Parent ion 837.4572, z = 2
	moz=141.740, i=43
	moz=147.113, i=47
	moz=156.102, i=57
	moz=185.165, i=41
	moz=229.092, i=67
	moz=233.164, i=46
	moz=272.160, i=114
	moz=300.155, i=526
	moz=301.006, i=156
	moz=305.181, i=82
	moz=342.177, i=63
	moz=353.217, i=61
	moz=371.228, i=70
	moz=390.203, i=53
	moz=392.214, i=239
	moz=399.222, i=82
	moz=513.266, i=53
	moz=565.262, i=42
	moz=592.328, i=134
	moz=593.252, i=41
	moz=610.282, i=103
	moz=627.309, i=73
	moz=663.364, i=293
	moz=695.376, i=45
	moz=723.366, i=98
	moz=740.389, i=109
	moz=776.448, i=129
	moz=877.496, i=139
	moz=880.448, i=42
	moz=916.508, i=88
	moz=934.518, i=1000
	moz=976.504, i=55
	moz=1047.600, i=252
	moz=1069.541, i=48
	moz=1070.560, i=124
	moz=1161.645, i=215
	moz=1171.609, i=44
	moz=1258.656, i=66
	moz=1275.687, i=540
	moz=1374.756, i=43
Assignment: ADLVNNLGTIAK(lac)SGTK, probability 90%
Modified residues: lactylation on K12
Formula: C71H124N20O26
Intensity explained: 85%
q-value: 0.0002
Neutral mass: 1672.900 Da
Order taken from the database: A1-L3, G14-T15
Ions assigned: y1 (147.113), y3 (305.181), y4 (392.214), y5 (592.328), y6 (663.364), y7 (776.448), y8 (877.496), y9 (934.518), y10 (1047.600), y11 (1161.645), y12 (1275.687), y13 (1374.756), b3 (300.155), b4 (399.222), b5 (513.266), b6 (627.309), b7 (740.389), y9-H2O (916.508), y12-NH3 (1258.656), b6-NH3 (610.282), b7-NH3 (723.366), b9-H2O (880.448), a3 (272.160), a4 (371.228), internal NN (229.092), internal NNL (342.177)

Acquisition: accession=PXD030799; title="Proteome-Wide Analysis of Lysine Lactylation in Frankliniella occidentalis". This sample is of Frankliniella sp. BIOUG14947-G11 origin. Experimental condition: material: whole insect; extract: anti-lactyllysine immunoaffinity enrichment. Protease: trypsin. Acquisition details: instrument Q Exactive HF, fragmentation HCD.